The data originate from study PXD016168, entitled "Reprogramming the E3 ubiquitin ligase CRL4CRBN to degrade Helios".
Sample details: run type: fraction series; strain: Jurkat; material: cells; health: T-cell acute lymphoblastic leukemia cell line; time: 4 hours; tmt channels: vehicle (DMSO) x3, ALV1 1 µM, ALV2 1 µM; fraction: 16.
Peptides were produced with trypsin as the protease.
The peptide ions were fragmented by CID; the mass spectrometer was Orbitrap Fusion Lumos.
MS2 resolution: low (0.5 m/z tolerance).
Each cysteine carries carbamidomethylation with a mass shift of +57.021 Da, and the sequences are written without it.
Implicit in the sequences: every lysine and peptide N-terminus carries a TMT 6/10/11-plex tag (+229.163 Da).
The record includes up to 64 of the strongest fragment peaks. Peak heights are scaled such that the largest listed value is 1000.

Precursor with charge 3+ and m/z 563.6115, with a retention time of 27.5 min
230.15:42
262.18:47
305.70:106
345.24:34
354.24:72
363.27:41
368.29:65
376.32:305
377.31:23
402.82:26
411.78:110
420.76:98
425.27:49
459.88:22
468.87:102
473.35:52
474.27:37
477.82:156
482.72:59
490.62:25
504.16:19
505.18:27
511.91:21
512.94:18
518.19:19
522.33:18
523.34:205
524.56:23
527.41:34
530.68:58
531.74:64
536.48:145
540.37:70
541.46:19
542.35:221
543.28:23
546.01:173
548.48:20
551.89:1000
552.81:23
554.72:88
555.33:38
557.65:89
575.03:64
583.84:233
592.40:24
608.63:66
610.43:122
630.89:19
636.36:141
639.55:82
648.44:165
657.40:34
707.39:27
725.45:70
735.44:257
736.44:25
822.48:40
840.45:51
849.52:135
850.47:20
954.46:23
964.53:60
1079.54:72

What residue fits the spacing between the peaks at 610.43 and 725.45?
Subtraction gives 115.02, which matches the residue mass of aspartate (D) (115.03).

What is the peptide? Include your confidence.
EYNVNDDSM[Oxidation]K
Probability correct: 0.99
Competing matches: nothing close

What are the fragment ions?
305.70 = y3++ | 363.27 = y4++ | 376.32 = y1 | 377.31 = y1 isotope | 411.78 = y5-H2O++ | 420.76 = y5++ | 425.27 = b5++ | 468.87 = y6-H2O++ | 477.82 = y6++ | 522.33 = b2 | 523.34 = y2 | 527.41 = y7++ | 540.37 = b7++ | 557.65 = p-H2O+++ | 583.84 = b8++ | 592.40 = y3-H2O | 610.43 = y3 | 636.36 = b3 | 648.44 = b9-H2O++ | 725.45 = y4 | 735.44 = b4 | 736.44 = b4 isotope | 822.48 = y5-H2O | 840.45 = y5 | 849.52 = b5 | 850.47 = b5 isotope | 954.46 = y6 | 964.53 = b6 | 1079.54 = b7

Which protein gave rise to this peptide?
Helicase-like transcription factor (HLTF, Q14527), residues 331 to 340.

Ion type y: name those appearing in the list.
y1, y2, y3, y4, y5, y6 and y7.

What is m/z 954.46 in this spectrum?
m/z: 954.46 | Ion: y6 | Description: the last 6 residues (NDDSMK), charge 1+

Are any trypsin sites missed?
No missed sites.